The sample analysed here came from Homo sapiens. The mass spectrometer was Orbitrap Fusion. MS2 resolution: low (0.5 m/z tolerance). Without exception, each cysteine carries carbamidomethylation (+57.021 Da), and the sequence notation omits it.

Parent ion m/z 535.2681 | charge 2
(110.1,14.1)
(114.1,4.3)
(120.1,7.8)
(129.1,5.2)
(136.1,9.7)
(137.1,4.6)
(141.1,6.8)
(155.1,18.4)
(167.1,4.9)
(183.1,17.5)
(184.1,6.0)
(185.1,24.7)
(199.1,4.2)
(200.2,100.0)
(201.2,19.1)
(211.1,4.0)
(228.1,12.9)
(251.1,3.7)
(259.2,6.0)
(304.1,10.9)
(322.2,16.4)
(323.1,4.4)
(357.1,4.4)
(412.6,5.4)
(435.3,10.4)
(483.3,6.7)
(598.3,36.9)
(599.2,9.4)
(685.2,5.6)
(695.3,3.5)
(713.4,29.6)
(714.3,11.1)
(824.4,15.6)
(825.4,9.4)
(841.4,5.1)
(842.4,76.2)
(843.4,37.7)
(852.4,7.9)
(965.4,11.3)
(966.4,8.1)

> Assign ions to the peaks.
185.1 = y1 | 322.2 = y2 | 435.3 = y3 | 598.3 = y4 | 713.4 = y5 | 842.4 = y6 | 228.1 = b2 | 167.1 = y1-18 | 304.1 = y2-18 | 695.3 = y5-18 | 824.4 = y6-18 | 211.1 = b2-17 | 200.2 = a2 | 110.1 = Imm-H | 136.1 = Imm-Y | 599.2 = y4 M+1 | 714.3 = y5 M+1 | 843.4 = y6 M+1

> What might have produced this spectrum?
NIEDYIHR[Label:13C(6)15N(4)]
P(correct): 99%

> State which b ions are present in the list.
b2.

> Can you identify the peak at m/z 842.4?
The peak at m/z 842.4 is y6: the last 6 residues (EDYIHR), charge 1+.

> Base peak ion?
The peak at m/z 200.2 belongs to a2, i.e. the first 2 residues (NI), charge 1+, minus CO.

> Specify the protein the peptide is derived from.
Probable ATP-dependent RNA helicase DDX23 (DDX23, Q9BUQ8), residues 744 to 751.